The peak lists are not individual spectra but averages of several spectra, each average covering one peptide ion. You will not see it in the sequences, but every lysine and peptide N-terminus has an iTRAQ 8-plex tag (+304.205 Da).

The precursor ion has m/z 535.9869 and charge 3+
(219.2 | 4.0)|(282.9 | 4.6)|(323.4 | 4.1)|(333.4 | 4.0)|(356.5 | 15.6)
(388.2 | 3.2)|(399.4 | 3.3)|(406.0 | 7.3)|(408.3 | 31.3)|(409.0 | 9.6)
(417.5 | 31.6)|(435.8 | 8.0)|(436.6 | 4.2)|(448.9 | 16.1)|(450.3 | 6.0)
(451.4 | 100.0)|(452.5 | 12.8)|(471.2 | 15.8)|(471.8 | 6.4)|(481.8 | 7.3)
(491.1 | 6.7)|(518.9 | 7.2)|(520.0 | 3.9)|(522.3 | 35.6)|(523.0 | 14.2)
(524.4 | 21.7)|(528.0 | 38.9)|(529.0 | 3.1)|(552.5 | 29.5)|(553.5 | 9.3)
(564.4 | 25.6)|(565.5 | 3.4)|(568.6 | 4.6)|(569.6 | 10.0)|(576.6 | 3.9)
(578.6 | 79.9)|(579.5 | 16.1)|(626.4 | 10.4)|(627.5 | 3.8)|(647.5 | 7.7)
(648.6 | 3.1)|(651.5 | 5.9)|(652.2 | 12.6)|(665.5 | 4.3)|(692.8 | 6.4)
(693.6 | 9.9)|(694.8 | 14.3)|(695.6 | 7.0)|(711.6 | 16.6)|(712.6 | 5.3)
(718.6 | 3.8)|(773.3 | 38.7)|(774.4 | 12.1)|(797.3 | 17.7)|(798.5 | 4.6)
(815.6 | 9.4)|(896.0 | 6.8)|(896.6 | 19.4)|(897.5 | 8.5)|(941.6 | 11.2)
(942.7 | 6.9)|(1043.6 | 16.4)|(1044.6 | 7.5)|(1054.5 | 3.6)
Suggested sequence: SSFFPALTK 99%
Formula: C62[13C]14H120N16[15N]2O19
Order taken from the database: S1-S2
Fragment matches: y3(2+) (333.4); y5(2+) (417.5); b5(2+) (435.8); y1 (451.4); y1 M+1 (452.5); b6(2+) (471.2); y6(2+) (491.1); b7-18(2+) (518.9); b7(2+) (528.0); y2 (552.5); y2 M+1 (553.5); y7(2+) (564.4); b8-18(2+) (569.6); b8(2+) (578.6); b3 (626.4); b3 M+1 (627.5); y3-18 (647.5); y3 (665.5); b4 (773.3); b4 M+1 (774.4); y5-18 (815.6); b6 (941.6); b6 M+1 (942.7); b7 (1054.5)

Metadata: The sample originates from Arabidopsis thaliana. The fragments were produced by CID. Expect fragment mass errors of up to 0.5 m/z.